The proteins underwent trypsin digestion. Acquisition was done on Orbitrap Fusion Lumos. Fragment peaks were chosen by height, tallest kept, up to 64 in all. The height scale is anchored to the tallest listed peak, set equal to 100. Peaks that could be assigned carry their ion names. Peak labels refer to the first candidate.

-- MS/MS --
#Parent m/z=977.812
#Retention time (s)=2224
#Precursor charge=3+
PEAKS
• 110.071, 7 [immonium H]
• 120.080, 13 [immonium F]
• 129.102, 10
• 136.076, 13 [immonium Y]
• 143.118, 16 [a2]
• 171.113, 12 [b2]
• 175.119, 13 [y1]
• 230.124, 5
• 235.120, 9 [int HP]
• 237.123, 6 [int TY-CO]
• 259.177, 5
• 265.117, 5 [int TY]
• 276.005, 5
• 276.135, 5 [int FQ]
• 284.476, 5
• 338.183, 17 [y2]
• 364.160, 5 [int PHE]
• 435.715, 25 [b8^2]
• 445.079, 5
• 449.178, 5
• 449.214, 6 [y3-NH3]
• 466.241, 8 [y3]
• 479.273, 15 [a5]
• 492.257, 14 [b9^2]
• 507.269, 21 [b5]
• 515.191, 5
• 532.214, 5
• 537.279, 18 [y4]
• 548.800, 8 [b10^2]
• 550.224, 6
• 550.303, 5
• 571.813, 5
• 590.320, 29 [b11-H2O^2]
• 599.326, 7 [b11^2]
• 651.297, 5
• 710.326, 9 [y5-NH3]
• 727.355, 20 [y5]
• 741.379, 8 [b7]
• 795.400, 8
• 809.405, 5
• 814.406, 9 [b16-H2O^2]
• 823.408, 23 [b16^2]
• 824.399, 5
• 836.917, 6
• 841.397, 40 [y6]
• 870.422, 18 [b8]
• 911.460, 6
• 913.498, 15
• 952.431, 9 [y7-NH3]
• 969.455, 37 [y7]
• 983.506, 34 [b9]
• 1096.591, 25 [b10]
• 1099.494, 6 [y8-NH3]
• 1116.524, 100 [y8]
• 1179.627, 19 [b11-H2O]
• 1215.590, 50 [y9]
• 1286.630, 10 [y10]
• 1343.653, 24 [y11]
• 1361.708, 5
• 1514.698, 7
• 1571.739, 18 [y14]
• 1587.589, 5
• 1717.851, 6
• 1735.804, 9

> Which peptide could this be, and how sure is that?
AVAQHPHELITYGGNGAVFQNW[+3.9949]AQYR (90%)

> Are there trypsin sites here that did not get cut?
Zero.

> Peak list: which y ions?
y1, y2, y3, y4, y5, y6, y7, y8, y9, y10, y11 and y14.

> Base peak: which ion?
m/z 1116.524 is identified as y8, representing the last 8 residues (FQNWAQYR), charge 1+.

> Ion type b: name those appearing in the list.
b2, b5, b7, b8, b9, b10, b11 and b16.